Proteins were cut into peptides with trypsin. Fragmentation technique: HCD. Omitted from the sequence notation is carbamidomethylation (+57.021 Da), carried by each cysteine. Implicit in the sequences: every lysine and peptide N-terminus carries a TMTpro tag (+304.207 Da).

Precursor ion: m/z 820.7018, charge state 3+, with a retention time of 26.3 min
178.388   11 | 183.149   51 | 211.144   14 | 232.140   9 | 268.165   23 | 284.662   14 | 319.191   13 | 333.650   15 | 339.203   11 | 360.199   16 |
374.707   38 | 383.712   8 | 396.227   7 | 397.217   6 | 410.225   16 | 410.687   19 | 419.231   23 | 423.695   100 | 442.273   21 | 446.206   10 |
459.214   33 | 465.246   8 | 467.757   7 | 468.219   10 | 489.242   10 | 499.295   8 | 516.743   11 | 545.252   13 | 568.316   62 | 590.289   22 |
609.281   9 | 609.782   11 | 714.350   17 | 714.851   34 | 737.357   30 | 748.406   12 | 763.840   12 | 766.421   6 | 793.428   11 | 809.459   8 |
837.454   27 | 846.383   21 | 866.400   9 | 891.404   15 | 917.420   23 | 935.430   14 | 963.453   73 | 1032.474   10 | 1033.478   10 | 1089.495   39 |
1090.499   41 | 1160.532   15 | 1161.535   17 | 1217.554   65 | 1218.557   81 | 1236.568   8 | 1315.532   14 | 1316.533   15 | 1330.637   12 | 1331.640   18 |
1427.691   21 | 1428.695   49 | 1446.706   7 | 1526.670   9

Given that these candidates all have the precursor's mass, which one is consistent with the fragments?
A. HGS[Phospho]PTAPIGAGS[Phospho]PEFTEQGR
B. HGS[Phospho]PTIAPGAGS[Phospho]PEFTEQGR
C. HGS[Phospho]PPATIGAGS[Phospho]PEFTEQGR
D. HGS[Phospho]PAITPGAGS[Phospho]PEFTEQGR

Option A, HGS[Phospho]PTAPIGAGS[Phospho]PEFTEQGR. b and y ions matched: 16 for A, 12 for B, 14 for C and 12 for D.

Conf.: 99%
Labelled peaks:
183.149	PI-CO internal
211.144	PI internal
232.140	y2
268.165	PIG internal
284.662	b3-H3PO4²⁺
333.650	b3²⁺
339.203	APIG internal
360.199	y3
383.712	b5-H3PO4²⁺
396.227	PIGAG internal
419.231	b6-H3PO4²⁺
423.695	b5-H2O²⁺
442.273	b1
459.214	b6-H2O²⁺
467.757	b7-H3PO4²⁺
468.219	b6²⁺
489.242	y4
499.295	b2
516.743	b7²⁺
545.252	y10-H3PO4²⁺
568.316	b3-H3PO4
590.289	y5
609.281	y12-H3PO4²⁺
609.782	y12-H3PO4²⁺ M+1
714.350	y14-H3PO4²⁺
737.357	y6
766.421	b5-H3PO4
837.454	b6-H3PO4
846.383	b5-H2O
866.400	y7
917.420	b6-H2O
935.430	b6
963.453	y8
1032.474	b7
1033.478	b7 M+1
1089.495	y10-H3PO4
1090.499	y10-H3PO4 M+1
1160.532	y11-H3PO4
1161.535	y11-H3PO4 M+1
1217.554	y12-H3PO4
1218.557	y12-H3PO4 M+1
1315.532	y12
1316.533	y12 M+1
1330.637	b11
1331.640	b11 M+1
1427.691	y14-H3PO4